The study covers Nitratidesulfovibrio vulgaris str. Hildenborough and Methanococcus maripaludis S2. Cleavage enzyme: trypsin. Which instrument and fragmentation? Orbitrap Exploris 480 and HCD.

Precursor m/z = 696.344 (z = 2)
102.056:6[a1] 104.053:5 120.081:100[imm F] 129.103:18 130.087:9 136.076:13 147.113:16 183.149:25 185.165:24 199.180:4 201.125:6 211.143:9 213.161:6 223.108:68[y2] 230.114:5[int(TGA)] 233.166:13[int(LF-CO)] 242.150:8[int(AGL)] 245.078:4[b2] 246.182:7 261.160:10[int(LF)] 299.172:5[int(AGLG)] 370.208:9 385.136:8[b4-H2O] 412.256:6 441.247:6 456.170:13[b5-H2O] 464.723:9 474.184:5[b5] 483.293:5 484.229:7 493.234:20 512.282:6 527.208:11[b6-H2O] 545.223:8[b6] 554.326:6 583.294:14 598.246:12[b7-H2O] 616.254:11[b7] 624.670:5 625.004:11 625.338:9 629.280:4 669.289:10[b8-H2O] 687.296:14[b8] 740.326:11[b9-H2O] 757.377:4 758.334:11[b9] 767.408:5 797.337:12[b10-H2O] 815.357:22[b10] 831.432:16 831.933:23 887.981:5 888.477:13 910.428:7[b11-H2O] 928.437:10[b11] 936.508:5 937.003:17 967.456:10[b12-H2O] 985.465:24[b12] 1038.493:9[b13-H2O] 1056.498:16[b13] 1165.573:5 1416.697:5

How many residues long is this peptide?
Length: 16 residues.

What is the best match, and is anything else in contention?
EDTGAAAAAGLGALFG
Est. probability: 99%